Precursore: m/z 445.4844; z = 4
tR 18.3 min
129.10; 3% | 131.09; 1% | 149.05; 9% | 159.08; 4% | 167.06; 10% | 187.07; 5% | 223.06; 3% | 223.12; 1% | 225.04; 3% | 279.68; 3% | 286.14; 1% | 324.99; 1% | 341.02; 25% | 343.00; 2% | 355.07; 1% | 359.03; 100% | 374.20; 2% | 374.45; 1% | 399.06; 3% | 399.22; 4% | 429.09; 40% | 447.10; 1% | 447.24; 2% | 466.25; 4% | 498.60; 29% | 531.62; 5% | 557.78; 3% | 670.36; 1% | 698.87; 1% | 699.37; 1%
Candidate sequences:
  DAVPGPKDGSAPEVRGAR [90%]
Formula: C74H123N25O26 | Calculated mass: 1777.9071 Da | Mass error: +0.8 ppm | Intensity explained: 23% | Precursor neutral mass: 1777.908 Da
Explained peaks:
ion	m/z
a2	159.08
b2	187.07
y5^2	279.68
b3	286.14
y15^4	374.20
y15^4+i	374.45
y13^3	447.24
y14^3	466.25
y15^3	498.60
y16^3	531.62
y11^2	557.78
y13^2	670.36
y14^2	698.87
y14^2+i	699.37

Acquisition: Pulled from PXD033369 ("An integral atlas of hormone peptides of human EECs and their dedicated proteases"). Source species: Homo sapiens. Human ileum-derived organoids with doxycycline-inducible NEUROG3 were differentiated into enteroendocrine cells to study prohormone processing. CRISPR-Cas9 knockouts of hormone-processing proteases (PCSK1, PCSK2, PCSK1/PCSK2, CPE, CPB1 and others) were compared with parental and wild-type sibling clones by peptidomics of intracellular lysates and stimulated secretomes, in technical triplicates. Lysates: urea lysis, methanol/chloroform peptide extraction; supernatants acidified. Reduction/alkylation, Oasis HLB SPE. Nano-LC C18 (Poroshell 50 cm), 95 min gradient, Orbitrap Exploris 480 DDA, stepped HCD. Conditions of this sample: genotype: CPE knockout. Proteolytic digestion was not part of the sample preparation. Mass spectrometer used: Orbitrap Exploris 480.